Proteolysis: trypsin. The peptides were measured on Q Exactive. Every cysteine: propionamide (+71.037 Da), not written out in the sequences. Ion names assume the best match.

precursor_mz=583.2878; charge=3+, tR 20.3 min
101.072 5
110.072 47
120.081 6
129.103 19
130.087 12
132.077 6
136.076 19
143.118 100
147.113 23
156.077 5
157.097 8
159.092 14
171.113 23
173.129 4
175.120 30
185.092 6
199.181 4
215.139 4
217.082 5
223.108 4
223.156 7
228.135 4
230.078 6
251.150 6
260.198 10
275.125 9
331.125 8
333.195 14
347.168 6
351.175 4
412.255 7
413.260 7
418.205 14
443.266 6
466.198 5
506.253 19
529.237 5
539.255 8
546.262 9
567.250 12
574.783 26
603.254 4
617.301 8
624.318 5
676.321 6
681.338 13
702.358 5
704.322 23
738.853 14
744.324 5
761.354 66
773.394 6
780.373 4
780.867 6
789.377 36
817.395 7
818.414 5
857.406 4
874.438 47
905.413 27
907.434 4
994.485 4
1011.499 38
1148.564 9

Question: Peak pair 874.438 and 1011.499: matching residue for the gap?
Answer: Peak-to-peak difference 137.061; matches histidine (H), residue mass 137.059.

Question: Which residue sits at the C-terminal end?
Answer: That is arginine (R).

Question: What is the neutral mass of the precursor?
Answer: The value is 1746.842 Da, the product of (m/z − 1.00728) and 3.

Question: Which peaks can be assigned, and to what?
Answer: 143.118 -> a2, 761.354 -> y8, 874.438 -> y9, 110.072 -> imm. H, 1011.499 -> y10, 789.377 -> y15^2+, 175.120 -> y1, 574.783 -> y11^2+, 171.113 -> b2, 506.253 -> y10^2+, 418.205 -> y4, 738.853 -> y14^2+, 681.338 -> y13^2+, 275.125 -> internal HH, 1148.564 -> y11, 546.262 -> y5, 331.125 -> internal TDN, 617.301 -> y6, 223.156 -> internal HI-CO, 347.168 -> y3, 780.867 -> y15-NH3^2+, 230.078 -> internal DN, 251.150 -> internal HI, 101.072 -> imm. Q, 744.324 -> y8-NH3, 624.318 -> y12^2+, 529.237 -> y5-NH3, 217.082 -> internal TD, 780.373 -> y15-H2O^2+, 215.139 -> internal LT

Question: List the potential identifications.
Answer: {"GLTDNVHHIGSAQAGDR": "99%"}